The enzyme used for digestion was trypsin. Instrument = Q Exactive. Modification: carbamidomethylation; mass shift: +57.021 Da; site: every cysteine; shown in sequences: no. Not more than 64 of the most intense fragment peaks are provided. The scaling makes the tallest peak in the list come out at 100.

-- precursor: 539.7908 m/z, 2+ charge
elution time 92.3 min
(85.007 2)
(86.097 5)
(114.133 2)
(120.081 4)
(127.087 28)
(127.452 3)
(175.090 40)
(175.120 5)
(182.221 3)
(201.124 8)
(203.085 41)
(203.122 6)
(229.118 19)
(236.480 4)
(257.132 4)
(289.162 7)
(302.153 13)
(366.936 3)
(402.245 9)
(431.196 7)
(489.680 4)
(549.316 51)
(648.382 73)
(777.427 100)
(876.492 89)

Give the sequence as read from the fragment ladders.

In neutral form, the 2+ precursor at m/z 539.7908 has a mass of 1077.567 Da.

The y ladder begins at 19.018 (water plus a proton) and is read from the C-terminus:
y1 175.120: +156.102 = R
y2 289.162: +114.042 = N
y3 402.245: +113.083 = L/I
y4 549.316: +147.071 = F
y5 648.382: +99.066 = V
y6 777.427: +129.045 = E
y7 876.492: +99.065 = V
The gap from the last y ion to the whole peptide (MH+) is 202.08, which corresponds to perhaps A + M, or T + T (order unknown)

b ladder from the N-terminus, baseline proton = 1.007:
b2 203.085: +202.078 = perhaps A + M, or D + S, or T + T (order unknown)
b3 302.153: +99.068 = V
b4 431.196: +129.043 = E

What the steps support is {202.078}VEVFLNR; they leave the rest open. L stands for leucine or isoleucine, which have the same mass.

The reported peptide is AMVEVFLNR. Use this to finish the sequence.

202.078 = AM (calculated 202.078)
The whole peptide comes to 1077.564 Da, against 1077.567 measured.

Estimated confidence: almost certain
Identified fragments:
86.097 → imm L/I
120.081 → imm F
175.090 → a2
175.120 → y1
201.124 → int VE-CO
203.085 → b2
229.118 → int VE
289.162 → y2
302.153 → b3
402.245 → y3
431.196 → b4
549.316 → y4
648.382 → y5
777.427 → y6
876.492 → y7